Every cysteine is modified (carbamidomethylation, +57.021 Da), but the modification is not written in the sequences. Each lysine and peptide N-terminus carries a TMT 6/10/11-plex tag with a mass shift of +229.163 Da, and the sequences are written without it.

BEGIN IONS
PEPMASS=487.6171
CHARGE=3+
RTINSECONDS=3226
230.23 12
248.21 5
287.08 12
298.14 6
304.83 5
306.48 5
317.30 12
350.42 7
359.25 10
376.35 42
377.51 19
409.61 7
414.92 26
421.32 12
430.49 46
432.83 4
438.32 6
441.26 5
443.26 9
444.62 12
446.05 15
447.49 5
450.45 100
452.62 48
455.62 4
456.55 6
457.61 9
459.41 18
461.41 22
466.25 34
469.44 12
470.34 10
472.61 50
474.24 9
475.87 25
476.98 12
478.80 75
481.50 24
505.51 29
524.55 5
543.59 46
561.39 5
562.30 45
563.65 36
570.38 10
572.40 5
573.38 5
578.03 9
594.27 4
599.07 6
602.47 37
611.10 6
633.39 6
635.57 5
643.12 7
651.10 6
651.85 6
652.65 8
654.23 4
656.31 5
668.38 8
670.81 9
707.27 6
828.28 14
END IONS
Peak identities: {"y1 +K": 376.35, "y2 +E": 505.51, "y3 +G": 562.30, "y4 +A": 633.39, "y4++": 317.30, "y6++ +PE": 430.49, "b4": 602.47, "b5++ +P": 350.42, "b6++ +E": 414.92, "b7++ +A": 450.45, "b8++ +G": 478.80, "b9++ +E": 543.59, "y1-NH3": 359.25, "a3": 461.41}
Matches:
- TASLPEAGEK [99%]
Elemental formula: C58[13C]8H111N13[15N]2O21
Calculated monoisotopic mass: 1459.8288 Da
Error: +0.5 ppm
Explained intensity: 47%
Cleavages seen: 6 of 9
Protein: Iduronate 2-sulfatase (IDS, P22304)
Species: Homo sapiens
Measured neutral mass: 1459.829 Da
Stretches of unproven order: T1-L4

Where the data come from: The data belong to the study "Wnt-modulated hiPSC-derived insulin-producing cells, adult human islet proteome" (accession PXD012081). Taxonomy: Homo sapiens. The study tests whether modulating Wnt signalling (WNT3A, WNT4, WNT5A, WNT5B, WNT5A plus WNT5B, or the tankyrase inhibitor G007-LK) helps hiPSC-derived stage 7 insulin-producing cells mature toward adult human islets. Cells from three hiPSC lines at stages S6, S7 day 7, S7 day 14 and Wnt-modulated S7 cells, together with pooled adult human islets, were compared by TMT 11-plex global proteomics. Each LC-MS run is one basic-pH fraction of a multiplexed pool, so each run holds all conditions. Recorded for this sample: run type: fraction series; material: hiPSC-derived pancreatic endocrine cells and adult pancreatic islets (mixed in TMT pool); extract: basic pH reversed-phase peptide fraction. Peptides were generated by digestion with trypsin. The mass spectrometer used was Orbitrap Fusion, with CID as the fragmentation method. Low-resolution MS/MS; allow 0.5 m/z on fragment masses.